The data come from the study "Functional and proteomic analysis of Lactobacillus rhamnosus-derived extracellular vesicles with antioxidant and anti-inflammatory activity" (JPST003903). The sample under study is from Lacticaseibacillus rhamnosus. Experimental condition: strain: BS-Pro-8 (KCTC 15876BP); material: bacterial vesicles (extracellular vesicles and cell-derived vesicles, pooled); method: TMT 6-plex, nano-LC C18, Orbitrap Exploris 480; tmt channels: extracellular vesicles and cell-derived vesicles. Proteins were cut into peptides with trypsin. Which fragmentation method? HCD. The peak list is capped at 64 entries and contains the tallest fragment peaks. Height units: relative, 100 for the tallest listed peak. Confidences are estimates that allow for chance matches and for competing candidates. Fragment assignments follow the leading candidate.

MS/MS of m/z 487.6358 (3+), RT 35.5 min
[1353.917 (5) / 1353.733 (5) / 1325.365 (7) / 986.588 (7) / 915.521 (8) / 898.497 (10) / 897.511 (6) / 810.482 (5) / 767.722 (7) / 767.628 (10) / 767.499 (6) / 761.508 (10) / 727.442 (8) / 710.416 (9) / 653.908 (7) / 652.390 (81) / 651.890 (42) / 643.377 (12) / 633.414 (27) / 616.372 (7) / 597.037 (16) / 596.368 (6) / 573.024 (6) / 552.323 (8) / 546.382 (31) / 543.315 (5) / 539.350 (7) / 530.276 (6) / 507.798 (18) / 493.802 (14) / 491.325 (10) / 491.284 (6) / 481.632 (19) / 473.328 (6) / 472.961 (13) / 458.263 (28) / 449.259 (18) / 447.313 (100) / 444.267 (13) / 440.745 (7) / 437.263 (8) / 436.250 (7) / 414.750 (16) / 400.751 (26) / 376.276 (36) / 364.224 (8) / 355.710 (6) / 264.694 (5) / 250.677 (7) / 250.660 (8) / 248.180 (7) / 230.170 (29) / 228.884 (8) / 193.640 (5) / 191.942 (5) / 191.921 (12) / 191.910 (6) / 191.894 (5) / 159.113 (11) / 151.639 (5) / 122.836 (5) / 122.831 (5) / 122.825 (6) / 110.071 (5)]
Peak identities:
ion	m/z
y1 +K[TMT6plex]	376.276
y2 +A	447.313
y3 +V	546.382
y4 +S	633.414
b1++ +[TMT6plex]-R	193.640
b5	727.442
b5++	364.224
b6++ +T	414.750
b7 +S	915.521
b7++	458.263
b8++ +V	507.798
b9++ +A	543.315
b3-NH3	539.350
b4-NH3	596.368
b5-NH3	710.416
b5-NH3++	355.710
b6-H2O	810.482
b7-H2O	897.511
b7-NH3	898.497
b7-H2O++	449.259
prec-H2O+++	481.632
tag ion	230.170
Interpretation: [TMT6plex]-RGIGNTSVAK[TMT6plex]
Est. probability: 0.99
Mods: a TMT 6/10/11-plex tag on the N-terminus and a TMT 6/10/11-plex tag on K10
Mass error: -1.4 ppm
Cleavages seen: 6 of 9
Measured neutral mass: 1459.886 Da